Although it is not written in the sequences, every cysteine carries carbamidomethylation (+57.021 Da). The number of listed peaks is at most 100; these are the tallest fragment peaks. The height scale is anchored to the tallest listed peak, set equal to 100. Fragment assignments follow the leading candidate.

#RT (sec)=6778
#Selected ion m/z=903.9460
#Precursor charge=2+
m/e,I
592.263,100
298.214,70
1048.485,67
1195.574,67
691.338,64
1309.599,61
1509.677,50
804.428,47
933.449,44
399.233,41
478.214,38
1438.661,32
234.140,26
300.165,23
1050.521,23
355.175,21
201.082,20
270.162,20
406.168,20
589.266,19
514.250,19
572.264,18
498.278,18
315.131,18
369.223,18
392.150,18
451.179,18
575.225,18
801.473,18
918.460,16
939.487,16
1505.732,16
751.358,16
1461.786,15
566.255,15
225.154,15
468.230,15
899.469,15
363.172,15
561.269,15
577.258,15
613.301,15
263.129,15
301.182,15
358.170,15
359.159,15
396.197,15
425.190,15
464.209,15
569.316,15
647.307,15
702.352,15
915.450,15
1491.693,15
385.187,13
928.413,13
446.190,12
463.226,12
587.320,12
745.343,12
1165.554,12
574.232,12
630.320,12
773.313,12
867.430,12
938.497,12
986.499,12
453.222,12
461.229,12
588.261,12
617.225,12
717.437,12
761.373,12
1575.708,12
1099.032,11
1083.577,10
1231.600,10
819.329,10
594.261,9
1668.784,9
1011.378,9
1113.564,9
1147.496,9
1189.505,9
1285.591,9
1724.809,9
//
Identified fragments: y2 = 234.140, b3 = 298.214, int(AEN) = 315.131, int(FDE) = 392.150, y4 = 478.214, y5-NH3 = 575.225, y10-H2O²⁺ = 589.266, y5 = 592.263, y6 = 691.338, y8-H2O = 915.450, y8 = 933.449, y9 = 1048.485, y11 = 1309.599, y12 = 1438.661, y13 = 1509.677
Rank 1: VVVAENFDELVNDESK (high, 99%)
Modifications: none
Error: +5.0 ppm
Bond coverage: 9 of 15
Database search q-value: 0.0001
Taxon: Xenopus laevis
Neutral mass: 1805.877 Da

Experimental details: Sample organism: Xenopus laevis. Sample details: material: chromatin immunoprecipitate from sperm nuclei replicated in egg extract; extract: formaldehyde cross-linked chromatin immunoprecipitation, in-gel tryptic digest. Peptides were produced with trypsin as the protease. The data come from TripleTOF 4600.